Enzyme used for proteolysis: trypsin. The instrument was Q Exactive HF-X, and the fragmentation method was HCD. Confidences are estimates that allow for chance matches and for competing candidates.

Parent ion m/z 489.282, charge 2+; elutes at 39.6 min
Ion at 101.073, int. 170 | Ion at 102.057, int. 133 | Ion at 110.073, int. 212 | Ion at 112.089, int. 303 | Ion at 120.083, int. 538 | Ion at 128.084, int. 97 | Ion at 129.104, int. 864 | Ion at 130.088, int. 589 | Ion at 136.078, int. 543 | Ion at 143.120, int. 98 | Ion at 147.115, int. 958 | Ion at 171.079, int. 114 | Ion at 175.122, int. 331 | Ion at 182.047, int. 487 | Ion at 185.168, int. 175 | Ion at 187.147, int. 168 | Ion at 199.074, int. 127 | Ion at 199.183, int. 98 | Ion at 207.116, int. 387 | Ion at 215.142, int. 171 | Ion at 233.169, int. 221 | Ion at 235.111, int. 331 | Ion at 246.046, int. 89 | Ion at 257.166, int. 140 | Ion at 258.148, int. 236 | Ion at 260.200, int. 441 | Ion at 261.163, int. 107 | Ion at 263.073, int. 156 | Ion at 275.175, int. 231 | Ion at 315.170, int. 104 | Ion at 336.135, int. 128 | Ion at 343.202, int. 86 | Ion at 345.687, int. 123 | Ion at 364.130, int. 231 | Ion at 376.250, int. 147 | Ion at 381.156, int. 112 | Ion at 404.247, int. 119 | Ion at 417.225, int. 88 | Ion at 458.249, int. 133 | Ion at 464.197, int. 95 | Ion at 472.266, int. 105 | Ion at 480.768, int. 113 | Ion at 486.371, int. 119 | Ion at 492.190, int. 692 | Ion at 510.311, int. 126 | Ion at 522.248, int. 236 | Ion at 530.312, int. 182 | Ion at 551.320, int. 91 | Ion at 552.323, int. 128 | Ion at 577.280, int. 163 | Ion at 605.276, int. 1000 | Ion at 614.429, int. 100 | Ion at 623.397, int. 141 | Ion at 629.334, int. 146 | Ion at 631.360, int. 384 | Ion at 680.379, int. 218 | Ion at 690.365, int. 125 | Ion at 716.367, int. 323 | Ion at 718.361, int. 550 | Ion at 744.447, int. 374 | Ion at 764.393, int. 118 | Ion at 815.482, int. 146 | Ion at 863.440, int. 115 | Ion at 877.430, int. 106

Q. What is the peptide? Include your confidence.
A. {"(-17.03)-QDHQLILK": "99%"}

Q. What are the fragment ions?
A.
y_1: 147.115
y_2: 260.200
y_4: 486.371
y_5: 614.429
y_6++: 376.250
b_3: 364.130
b_4: 492.190
b_5: 605.276
b_6: 718.361
y_1-H2O: 129.104
y_1-NH3: 130.088
a_2: 199.074
a_3: 336.135
a_4: 464.197
a_5: 577.280
a_6: 690.365
precursor-NH3++: 480.768
int(DHQ): 381.156
imm. Q: 101.073
imm. H: 110.073

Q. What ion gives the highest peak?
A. The identity of the m/z 605.276 peak is b_5: the first 5 residues (QDHQL), charge 1+.